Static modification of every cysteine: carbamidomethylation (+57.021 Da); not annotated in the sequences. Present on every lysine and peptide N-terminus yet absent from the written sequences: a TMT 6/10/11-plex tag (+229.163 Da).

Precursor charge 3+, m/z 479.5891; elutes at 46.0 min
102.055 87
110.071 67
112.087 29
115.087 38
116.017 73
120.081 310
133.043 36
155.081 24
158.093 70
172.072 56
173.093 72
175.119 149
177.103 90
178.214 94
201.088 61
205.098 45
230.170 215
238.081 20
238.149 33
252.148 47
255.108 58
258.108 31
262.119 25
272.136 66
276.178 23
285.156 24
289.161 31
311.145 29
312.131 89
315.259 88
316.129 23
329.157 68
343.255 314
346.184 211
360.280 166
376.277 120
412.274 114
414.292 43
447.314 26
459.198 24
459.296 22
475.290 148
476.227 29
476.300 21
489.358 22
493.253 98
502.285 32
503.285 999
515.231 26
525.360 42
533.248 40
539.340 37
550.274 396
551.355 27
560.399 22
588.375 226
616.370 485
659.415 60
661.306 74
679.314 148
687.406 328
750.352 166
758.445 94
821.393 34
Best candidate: LCLAAEGFGNR (99%)
Modified residues: only the fixed ones
Calculated mass: 1435.7445 Da
Intensity explained: 80%
Cleavages seen: 10 of 10
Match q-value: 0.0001
Order not fixed by the main ion series: none
Marked peaks:
102.06: immonium E
112.09: immonium R-17
120.08: immonium F
133.04: immonium C(cam)
158.09: y1-17
172.07: int. GN
173.09: int. AE-28
175.12: y1
177.10: int. GF-28
201.09: int. AE
205.10: int. GF
230.17: intact tag
258.11: int. AEG
262.12: int. GFG
272.14: y2-17
289.16: y2
315.26: a1
329.16: y3-17
343.26: b1
346.18: y3
475.29: a2
476.23: y4-17
493.25: y4
503.29: b2
533.25: y5-17
550.27: y5
588.38: a3
616.37: b3
659.42: a4
661.31: y6-18
679.31: y6
687.41: b4
750.35: y7
758.45: b5
821.39: y8

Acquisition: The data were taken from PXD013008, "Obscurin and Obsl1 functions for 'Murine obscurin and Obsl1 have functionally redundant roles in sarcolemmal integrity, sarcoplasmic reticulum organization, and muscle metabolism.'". The sample originates from Mus musculus. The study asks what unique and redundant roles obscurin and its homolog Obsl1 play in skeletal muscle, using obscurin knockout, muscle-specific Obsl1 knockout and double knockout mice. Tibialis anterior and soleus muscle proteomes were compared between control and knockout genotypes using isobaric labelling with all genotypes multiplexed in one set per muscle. Sample details: run type: fraction series; material: soleus muscle. Cleavage enzyme: trypsin. The mass spectrometer used was LTQ Orbitrap Elite, with HCD as the fragmentation method.